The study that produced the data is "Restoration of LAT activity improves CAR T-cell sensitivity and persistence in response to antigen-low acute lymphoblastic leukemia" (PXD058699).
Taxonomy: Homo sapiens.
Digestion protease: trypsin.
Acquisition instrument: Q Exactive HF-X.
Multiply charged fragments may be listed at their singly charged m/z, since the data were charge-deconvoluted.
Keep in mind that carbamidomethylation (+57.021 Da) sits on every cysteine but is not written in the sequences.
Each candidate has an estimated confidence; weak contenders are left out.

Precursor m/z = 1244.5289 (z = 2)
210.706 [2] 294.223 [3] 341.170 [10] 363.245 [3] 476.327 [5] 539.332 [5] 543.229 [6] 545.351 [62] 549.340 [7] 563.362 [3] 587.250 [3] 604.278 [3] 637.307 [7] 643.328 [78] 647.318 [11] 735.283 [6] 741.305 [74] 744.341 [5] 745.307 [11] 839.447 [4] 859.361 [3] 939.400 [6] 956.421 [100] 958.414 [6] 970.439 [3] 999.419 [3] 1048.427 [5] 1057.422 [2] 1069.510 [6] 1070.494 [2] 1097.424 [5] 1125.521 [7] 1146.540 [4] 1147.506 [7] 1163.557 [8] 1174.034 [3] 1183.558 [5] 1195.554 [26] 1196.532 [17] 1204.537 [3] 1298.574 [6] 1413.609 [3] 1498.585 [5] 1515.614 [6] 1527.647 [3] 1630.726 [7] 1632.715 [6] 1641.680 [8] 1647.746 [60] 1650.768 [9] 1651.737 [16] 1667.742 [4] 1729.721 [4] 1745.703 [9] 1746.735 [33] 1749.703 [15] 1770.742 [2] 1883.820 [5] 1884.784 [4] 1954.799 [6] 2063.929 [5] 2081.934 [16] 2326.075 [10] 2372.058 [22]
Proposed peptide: GNNFTANQNNDDNIPNTTSDCR[Label:13C(6)]
Match confidence: 99%
Molecular formula: C90[13C]6H148N34O42S
Error: +0.8 ppm
Explained intensity: 22%
Backbone bonds with an ion: 12 of 21
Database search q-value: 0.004
Residues the ladder does not order: G1-T5, N7-Q8, N16-T18, S19-D20, C21-R22
Fragment matches: 341.170 (y2), 543.229 (y4), 587.250 (b6-H2O), 859.361 (y7), 939.400 (y8-NH3), 956.421 (y8), 1069.510 (y9), 1183.558 (y10), 1298.574 (y11), 1413.609 (y12), 1515.614 (b14-NH3), 1527.647 (y13), 1641.680 (y14), 1883.820 (y16), 1954.799 (y17)